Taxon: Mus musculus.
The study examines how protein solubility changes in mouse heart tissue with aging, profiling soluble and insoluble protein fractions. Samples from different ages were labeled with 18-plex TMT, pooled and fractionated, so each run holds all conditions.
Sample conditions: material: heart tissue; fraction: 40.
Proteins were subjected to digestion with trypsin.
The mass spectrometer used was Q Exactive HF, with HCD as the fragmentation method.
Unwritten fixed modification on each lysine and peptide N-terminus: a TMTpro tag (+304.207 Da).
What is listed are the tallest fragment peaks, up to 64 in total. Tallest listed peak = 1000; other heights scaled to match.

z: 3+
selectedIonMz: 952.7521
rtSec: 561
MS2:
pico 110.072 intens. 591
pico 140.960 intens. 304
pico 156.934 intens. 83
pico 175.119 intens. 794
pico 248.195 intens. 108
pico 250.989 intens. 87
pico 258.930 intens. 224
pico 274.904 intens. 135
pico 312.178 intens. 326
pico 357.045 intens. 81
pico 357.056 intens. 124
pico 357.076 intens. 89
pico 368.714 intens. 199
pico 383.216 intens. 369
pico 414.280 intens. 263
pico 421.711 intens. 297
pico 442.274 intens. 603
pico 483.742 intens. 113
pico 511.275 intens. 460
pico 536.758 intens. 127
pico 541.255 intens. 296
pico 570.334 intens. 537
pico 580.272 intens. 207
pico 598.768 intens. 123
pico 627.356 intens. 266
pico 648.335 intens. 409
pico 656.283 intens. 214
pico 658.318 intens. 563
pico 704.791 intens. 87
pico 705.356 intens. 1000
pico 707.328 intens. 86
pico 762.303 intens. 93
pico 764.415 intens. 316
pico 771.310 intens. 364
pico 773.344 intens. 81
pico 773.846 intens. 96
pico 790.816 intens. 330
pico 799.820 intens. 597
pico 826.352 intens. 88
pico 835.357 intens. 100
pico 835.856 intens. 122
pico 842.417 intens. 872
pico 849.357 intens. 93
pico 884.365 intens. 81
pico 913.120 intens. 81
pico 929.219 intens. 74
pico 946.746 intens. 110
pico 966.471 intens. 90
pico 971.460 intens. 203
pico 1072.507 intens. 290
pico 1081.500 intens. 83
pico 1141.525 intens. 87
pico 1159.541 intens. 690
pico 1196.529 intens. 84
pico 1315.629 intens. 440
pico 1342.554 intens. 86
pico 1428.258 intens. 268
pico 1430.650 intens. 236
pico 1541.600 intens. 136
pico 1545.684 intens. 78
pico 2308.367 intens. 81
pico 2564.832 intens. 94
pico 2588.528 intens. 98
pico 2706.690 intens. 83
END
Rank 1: HQGHSDDDDDDGVSTEHGHQAHR
Est. probability: 0.99
Precursor mass error: +6.3 ppm; Share of listed intensity explained: 83%; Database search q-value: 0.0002; Measured neutral mass: 2855.234 Da; Order taken from the database: S5-D6
Ions assigned: 110.07 [immonium H]; 175.12 [y1+]; 312.18 [y2+]; 383.22 [y3+]; 414.28 [a1+]; 421.71 [y7++]; 442.27 [b1+]; 483.74 [b6++]; 511.28 [y4+]; 536.76 [y9++]; 541.26 [b7++]; 570.33 [b2+]; 580.27 [y10++]; 598.77 [b8++]; 627.36 [b3+]; 648.34 [y5+]; 656.28 [b9++]; 658.32 [y12++]; 704.79 [b10-H2O++]; 705.36 [y6+]; 762.30 [b11-H2O++]; 764.42 [b4+]; 771.31 [b11++]; 773.34 [y14++]; 773.85 [y14++ M+1]; 790.82 [b12-H2O++]; 799.82 [b12++]; 842.42 [y7+]; 849.36 [b13++]; 884.37 [b14-NH3++]; 946.75 [precursor-H2O+++]; 966.47 [b6+]; 971.46 [y8+]; 1072.51 [y9+]; 1081.50 [b7+]; 1141.53 [y10-H2O+]; 1159.54 [y10+]; 1196.53 [b8+]; 1315.63 [y12+]; 1430.65 [y13+]; 1541.60 [b11+]; 1545.68 [y14+]